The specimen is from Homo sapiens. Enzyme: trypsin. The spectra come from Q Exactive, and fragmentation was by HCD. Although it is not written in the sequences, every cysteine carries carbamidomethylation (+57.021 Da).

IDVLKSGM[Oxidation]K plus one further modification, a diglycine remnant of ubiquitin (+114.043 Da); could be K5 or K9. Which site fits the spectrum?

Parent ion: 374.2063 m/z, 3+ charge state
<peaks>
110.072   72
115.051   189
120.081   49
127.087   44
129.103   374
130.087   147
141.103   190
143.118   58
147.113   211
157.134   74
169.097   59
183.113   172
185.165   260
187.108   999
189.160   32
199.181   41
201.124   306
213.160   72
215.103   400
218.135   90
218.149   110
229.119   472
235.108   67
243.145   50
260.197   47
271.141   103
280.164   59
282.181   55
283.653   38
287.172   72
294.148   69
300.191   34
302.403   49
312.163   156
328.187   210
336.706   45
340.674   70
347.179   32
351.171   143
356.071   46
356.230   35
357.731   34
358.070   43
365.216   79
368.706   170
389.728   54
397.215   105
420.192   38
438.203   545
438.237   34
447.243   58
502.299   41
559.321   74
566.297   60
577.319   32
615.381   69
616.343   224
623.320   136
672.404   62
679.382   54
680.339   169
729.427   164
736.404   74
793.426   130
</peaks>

The modification is assigned to K5: IDVLK[GG]SGM[Oxidation]K. What is seen for y1 at 147.113, y3 at 351.171 and y4 at 438.203 fits K5 and does not fit K9.

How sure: near certain
Assignments: 438.203 y4, 229.119 b2, 129.103 y1-H2O, 201.124 a2, 616.343 y5-CH4SO, 147.113 y1, 328.187 b3, 680.339 y5, 729.427 y6-CH4SO, 130.087 y1-NH3, 351.171 y3, 793.426 y6, 397.215 y6²⁺, 365.216 y6-CH4SO²⁺, 287.172 y3-CH4SO, 340.674 y5²⁺, 294.148 y2, 420.192 y4-H2O, 438.237 y7-NH3²⁺, 300.191 a3